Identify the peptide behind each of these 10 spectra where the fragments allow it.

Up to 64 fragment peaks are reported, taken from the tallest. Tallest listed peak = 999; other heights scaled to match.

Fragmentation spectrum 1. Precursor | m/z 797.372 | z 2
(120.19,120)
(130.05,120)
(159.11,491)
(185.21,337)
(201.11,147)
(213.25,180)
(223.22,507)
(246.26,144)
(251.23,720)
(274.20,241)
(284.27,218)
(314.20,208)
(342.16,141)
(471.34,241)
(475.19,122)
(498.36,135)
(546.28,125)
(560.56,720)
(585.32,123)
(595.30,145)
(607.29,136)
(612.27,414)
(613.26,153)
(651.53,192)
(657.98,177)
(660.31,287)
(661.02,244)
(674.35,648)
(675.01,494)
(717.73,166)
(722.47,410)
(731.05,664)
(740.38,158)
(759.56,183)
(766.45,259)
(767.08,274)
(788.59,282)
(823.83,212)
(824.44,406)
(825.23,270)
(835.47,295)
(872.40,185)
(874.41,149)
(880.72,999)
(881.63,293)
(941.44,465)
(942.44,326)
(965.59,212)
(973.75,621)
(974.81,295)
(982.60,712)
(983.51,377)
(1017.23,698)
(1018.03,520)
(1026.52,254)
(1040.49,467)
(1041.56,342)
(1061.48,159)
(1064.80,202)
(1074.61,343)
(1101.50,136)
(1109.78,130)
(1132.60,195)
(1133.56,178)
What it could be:
- HLNEIDLFHC[+125.0477]ID, 90%
Organism: Homo sapiens
Marked peaks:
* 475.19 = y3
* 612.27 = y4
* 872.40 = y6
* 251.23 = b2
* 607.29 = b5
* 722.47 = b6
* 835.47 = b7
* 982.60 = b8
* 560.56 = b9++
* 674.35 = b10++
* 731.05 = b11++
* 595.30 = y4-NH3
* 965.59 = b8-NH3
* 223.22 = a2
* 788.59 = parent-H2O++
* 120.19 = immonium F
* 613.26 = y4 M+1
* 983.51 = b8 M+1

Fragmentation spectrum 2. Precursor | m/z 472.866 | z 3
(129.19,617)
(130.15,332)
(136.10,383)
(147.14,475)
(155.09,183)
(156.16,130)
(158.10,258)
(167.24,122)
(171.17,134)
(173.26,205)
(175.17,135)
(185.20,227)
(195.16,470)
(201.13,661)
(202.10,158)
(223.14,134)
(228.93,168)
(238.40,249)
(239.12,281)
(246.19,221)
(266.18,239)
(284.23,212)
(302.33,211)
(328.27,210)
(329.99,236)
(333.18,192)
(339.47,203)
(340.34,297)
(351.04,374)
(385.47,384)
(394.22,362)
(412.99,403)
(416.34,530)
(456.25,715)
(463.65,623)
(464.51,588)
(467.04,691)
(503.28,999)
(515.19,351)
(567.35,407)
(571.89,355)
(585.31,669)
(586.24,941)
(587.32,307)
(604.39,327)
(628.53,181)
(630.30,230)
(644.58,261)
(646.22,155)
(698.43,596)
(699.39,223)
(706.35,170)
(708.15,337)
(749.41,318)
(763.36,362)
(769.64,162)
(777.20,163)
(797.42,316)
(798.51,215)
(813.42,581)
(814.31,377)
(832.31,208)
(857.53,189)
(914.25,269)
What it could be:
- HN[+0.9840]SYTC[+125.0477]EATHK, 85%
Marked peaks:
* 147.14 = y1
* 284.23 = y2
* 456.25 = y4
* 585.31 = y5
* 813.42 = y6
* 503.28 = b4
* 832.31 = b6
* 567.35 = b9++
* 129.19 = y1-H2O
* 266.18 = y2-H2O
* 467.04 = parent-H2O+++
* 136.10 = immonium Y
* 814.31 = y6 M+1

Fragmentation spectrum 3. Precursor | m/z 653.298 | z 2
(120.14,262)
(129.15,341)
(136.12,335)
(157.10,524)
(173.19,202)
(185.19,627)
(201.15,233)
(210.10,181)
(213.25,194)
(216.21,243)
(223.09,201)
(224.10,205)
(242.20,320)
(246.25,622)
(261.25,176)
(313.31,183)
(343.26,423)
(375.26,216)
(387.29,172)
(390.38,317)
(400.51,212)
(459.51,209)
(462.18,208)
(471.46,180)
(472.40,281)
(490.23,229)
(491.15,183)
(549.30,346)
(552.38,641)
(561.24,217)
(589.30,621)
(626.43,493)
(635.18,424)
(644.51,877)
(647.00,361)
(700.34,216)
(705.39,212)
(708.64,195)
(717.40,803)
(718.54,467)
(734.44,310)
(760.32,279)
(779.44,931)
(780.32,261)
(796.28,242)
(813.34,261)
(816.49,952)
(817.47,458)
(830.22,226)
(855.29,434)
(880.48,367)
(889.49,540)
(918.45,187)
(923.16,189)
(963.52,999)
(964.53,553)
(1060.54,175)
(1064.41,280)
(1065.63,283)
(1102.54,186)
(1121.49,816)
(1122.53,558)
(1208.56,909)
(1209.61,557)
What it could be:
- PSGTFVQC[+125.0477]DAR, 90%
Organism: Homo sapiens
Marked peaks:
* 246.25 = y2
* 589.30 = y4
* 717.40 = y5
* 816.49 = y6
* 963.52 = y7
* 1121.49 = y9
* 1208.56 = y10
* 185.19 = b2
* 242.20 = b3
* 343.26 = b4
* 490.23 = b5
* 1060.54 = b9
* 224.10 = b3-H2O
* 157.10 = a2 or y1-H2O
* 700.34 = y5-NH3 or b7-NH3
* 644.51 = parent-H2O++
* 120.14 = immonium F
* 718.54 = y5 M+1
* 817.47 = y6 M+1
* 964.53 = y7 M+1
* 1122.53 = y9 M+1
* 1209.61 = y10 M+1

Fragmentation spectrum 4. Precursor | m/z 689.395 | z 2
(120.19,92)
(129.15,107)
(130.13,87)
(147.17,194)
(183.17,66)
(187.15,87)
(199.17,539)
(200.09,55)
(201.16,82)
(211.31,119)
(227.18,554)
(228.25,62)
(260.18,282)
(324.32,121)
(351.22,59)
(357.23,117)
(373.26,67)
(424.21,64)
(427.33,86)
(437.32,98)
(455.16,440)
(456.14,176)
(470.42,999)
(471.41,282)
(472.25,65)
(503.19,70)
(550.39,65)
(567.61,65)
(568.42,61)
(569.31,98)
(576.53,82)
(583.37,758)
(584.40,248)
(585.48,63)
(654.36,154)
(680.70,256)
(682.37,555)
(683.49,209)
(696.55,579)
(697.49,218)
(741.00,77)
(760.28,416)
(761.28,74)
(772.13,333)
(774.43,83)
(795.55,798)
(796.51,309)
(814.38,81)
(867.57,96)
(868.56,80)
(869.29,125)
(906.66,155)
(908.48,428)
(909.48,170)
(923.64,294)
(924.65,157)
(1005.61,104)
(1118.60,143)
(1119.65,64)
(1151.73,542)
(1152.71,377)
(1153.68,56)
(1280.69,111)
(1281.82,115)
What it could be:
- PEC[+125.0477]QVILPLLK, 90%
Organism: Homo sapiens
Marked peaks:
* 147.17 = y1
* 260.18 = y2
* 373.26 = y3
* 470.42 = y4
* 583.37 = y5
* 696.55 = y6
* 795.55 = y7
* 923.64 = y8
* 1151.73 = y9
* 576.53 = y9++
* 1280.69 = y10
* 227.18 = b2
* 455.16 = b3
* 682.37 = b5
* 908.48 = b7
* 1005.61 = b8
* 1118.60 = b9
* 129.15 = y1-H2O
* 906.66 = y8-NH3
* 437.32 = b3-H2O
* 199.17 = a2
* 427.33 = a3
* 654.36 = a5
* 680.70 = parent-H2O++
* 456.14 = b3 M+1
* 471.41 = y4 M+1
* 584.40 = y5 M+1
* 683.49 = b5 M+1
* 697.49 = y6 M+1
* 796.51 = y7 M+1
* 909.48 = b7 M+1
* 924.65 = y8 M+1
* 1119.65 = b9 M+1
* 1152.71 = y9 M+1

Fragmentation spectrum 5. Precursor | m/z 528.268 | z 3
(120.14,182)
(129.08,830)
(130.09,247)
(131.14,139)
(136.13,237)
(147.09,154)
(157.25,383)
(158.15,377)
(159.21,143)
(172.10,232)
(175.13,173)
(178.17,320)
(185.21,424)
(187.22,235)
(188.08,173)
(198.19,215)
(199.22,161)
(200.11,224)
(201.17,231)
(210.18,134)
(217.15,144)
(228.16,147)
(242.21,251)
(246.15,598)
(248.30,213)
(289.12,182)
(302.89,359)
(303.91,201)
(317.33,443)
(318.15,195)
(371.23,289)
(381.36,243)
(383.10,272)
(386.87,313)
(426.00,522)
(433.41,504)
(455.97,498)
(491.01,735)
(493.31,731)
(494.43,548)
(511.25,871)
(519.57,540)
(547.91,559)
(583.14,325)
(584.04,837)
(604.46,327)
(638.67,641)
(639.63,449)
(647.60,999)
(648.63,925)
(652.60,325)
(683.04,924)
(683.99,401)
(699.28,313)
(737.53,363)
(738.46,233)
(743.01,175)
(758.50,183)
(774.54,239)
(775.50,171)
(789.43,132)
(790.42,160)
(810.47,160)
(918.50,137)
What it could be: none found

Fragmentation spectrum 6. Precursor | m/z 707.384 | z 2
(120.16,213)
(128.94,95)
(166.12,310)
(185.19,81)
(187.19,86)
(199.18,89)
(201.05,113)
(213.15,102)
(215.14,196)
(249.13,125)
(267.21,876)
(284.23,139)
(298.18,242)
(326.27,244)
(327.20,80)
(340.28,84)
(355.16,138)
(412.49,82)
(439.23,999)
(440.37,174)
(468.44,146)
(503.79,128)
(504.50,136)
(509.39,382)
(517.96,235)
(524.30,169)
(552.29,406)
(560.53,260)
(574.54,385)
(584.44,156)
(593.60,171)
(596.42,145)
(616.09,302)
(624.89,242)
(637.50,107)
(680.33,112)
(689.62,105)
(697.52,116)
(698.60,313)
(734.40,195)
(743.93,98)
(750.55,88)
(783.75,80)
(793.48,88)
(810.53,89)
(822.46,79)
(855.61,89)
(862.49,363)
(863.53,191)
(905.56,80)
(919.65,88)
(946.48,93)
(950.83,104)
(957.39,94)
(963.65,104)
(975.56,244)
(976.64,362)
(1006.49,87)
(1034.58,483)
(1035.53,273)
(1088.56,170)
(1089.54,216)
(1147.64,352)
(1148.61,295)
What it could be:
- C[+125.0477]PLLKPWALTF, 90%
Organism: Homo sapiens
Marked peaks:
* 166.12 = y1
* 267.21 = y2
* 637.50 = y5
* 734.40 = y6
* 862.49 = y7
* 975.56 = y8
* 1088.56 = y9
* 593.60 = y10++
* 326.27 = b2
* 439.23 = b3
* 552.29 = b4
* 680.33 = b5
* 963.65 = b7
* 1034.58 = b8
* 517.96 = b8++
* 1147.64 = b9
* 574.54 = b9++
* 624.89 = b10++
* 249.13 = y2-H2O
* 946.48 = b7-NH3
* 201.05 = a1
* 298.18 = a2
* 524.30 = a4
* 698.60 = parent-H2O++
* 120.16 = immonium F
* 440.37 = b3 M+1
* 863.53 = y7 M+1
* 1035.53 = b8 M+1
* 1148.61 = b9 M+1

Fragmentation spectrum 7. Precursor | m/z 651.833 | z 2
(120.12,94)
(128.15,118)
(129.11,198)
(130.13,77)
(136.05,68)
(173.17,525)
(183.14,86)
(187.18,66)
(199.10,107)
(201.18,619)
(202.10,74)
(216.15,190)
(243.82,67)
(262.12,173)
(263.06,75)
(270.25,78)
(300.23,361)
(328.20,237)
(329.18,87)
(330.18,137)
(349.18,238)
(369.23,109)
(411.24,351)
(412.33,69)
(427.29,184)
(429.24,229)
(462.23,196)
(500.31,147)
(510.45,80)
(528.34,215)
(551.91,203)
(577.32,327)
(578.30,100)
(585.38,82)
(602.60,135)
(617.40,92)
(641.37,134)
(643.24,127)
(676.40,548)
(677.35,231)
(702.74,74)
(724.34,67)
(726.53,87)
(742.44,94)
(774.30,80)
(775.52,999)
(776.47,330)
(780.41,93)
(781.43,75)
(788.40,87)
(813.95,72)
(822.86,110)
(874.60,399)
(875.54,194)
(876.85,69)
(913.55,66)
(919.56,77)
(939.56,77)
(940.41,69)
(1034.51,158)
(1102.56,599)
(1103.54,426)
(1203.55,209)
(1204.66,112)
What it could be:
- VTC[+125.0477]VVVDISKD, 90%
Marked peaks:
* 262.12 = y2
* 349.18 = y3
* 462.23 = y4
* 577.32 = y5
* 676.40 = y6
* 775.52 = y7
* 874.60 = y8
* 1102.56 = y9
* 551.91 = y9++
* 1203.55 = y10
* 602.60 = y10++
* 201.18 = b2
* 429.24 = b3
* 528.34 = b4
* 726.53 = b6
* 585.38 = b10++
* 183.14 = b2-H2O
* 411.24 = b3-H2O
* 173.17 = a2
* 500.31 = a4
* 412.33 = b3-H2O M+1
* 578.30 = y5 M+1
* 677.35 = y6 M+1
* 776.47 = y7 M+1
* 875.54 = y8 M+1
* 1103.54 = y9 M+1
* 1204.66 = y10 M+1

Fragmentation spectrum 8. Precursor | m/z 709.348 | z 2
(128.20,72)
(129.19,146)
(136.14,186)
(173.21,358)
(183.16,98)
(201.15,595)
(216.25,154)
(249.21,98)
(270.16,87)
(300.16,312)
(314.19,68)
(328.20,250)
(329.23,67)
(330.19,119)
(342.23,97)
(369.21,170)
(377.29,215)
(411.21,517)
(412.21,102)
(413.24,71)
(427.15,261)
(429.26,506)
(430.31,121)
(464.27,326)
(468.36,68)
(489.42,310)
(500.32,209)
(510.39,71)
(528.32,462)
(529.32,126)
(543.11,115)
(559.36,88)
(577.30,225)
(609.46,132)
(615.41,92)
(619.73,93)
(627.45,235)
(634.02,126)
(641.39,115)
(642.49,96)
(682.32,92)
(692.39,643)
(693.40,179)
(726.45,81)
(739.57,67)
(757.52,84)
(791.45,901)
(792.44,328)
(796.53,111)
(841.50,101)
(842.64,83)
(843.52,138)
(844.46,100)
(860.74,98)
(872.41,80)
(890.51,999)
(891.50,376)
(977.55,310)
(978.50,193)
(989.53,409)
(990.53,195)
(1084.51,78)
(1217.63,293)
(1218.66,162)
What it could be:
- VTC[+125.0477]VVVDISKDD, 90%
Marked peaks:
* 249.21 = y2
* 377.29 = y3
* 464.27 = y4
* 577.30 = y5
* 692.39 = y6
* 791.45 = y7
* 890.51 = y8
* 989.53 = y9
* 1217.63 = y10
* 201.15 = b2
* 429.26 = b3
* 528.32 = b4
* 627.45 = b5
* 726.45 = b6
* 841.50 = b7
* 559.36 = y5-H2O
* 872.41 = y8-H2O
* 183.16 = b2-H2O
* 411.21 = b3-H2O
* 510.39 = b4-H2O
* 173.21 = a2
* 500.32 = a4
* 609.46 = b5-H2O or y10++
* 412.21 = b3-H2O M+1
* 430.31 = b3 M+1
* 529.32 = b4 M+1
* 693.40 = y6 M+1
* 792.44 = y7 M+1
* 891.50 = y8 M+1
* 990.53 = y9 M+1
* 1218.66 = y10 M+1

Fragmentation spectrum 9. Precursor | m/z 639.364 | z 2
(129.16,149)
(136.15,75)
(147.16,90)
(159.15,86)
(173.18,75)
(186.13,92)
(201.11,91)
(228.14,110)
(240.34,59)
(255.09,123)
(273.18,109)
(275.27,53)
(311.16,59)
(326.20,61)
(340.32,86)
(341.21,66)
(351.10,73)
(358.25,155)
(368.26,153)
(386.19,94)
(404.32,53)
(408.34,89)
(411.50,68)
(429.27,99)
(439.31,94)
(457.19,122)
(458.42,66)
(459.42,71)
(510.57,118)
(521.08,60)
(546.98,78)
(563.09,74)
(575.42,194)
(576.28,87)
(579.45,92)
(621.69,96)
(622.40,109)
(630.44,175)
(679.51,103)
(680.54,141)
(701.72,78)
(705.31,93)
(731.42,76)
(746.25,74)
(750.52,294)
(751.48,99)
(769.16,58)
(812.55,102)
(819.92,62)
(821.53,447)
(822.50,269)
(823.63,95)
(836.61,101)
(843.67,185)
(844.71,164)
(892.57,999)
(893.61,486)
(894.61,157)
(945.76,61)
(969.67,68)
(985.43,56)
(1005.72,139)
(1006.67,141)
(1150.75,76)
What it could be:
- GAGSIAAATGFVKK, 99%
Modified residues: none; Calculated monoisotopic mass: 1276.7139 Da; Intensity explained: 58%; Organism: Homo sapiens; Order taken from the database: G1-A2, T9-V12
Marked peaks:
* 147.16 = y1
* 275.27 = y2
* 679.51 = y6
* 750.52 = y7
* 821.53 = y8
* 411.50 = y8++
* 892.57 = y9
* 1005.72 = y10
* 546.98 = y11++
* 575.42 = y12++
* 129.16 = b2
* 186.13 = b3
* 273.18 = b4
* 386.19 = b5
* 457.19 = b6
* 255.09 = b4-H2O
* 368.26 = b5-H2O
* 439.31 = b6-H2O
* 985.43 = b12-H2O
* 358.25 = a5
* 429.27 = a6
* 630.44 = parent-H2O++
* 751.48 = y7 M+1
* 822.50 = y8 M+1
* 893.61 = y9 M+1

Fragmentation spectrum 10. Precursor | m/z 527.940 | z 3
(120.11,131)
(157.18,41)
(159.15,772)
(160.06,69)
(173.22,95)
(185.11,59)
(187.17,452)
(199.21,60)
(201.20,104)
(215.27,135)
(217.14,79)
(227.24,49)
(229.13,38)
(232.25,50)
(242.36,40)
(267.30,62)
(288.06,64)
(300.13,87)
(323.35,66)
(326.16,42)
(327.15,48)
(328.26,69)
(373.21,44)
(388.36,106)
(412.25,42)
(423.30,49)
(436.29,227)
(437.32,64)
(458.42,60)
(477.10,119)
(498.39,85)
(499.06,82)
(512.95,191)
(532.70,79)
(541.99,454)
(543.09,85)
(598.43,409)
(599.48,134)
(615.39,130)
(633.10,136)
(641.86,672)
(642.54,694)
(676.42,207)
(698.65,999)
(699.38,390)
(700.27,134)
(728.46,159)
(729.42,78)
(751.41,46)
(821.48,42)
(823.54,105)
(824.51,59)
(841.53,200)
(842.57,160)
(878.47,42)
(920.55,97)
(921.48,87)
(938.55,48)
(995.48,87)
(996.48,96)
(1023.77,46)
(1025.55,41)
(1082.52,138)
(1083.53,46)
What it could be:
- SVISLSGDHC[+125.0477]IIGR, 90%
Organism: Homo sapiens
Marked peaks:
* 232.25 = y2
* 173.22 = y3++
* 458.42 = y4
* 823.54 = y6
* 412.25 = y6++
* 938.55 = y7
* 995.48 = y8
* 498.39 = y8++
* 1082.52 = y9
* 541.99 = y9++
* 598.43 = y10++
* 641.86 = y11++
* 698.65 = y12++
* 187.17 = b2
* 300.13 = b3
* 157.18 = y1-H2O
* 215.27 = y2-NH3
* 328.26 = y3-NH3
* 633.10 = y11-H2O++
* 878.47 = b9-H2O
* 159.15 = a2
* 824.51 = y6 M+1
* 1083.53 = y9 M+1

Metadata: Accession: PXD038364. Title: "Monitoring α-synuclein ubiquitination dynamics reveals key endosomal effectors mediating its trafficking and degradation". Sample organism: Homo sapiens. Anti-alpha-synuclein immunoprecipitation, on-bead reduction, iodoacetamide alkylation, SMART Digest trypsin at 70°C; nanoLC on 50 cm EasySpray column, 60 min gradient; Orbitrap Fusion Lumos or Q Exactive, HCD with ion trap MS2, label-free MaxQuant quantification. The protease used was trypsin. Fragment tolerance: 0.5 m/z.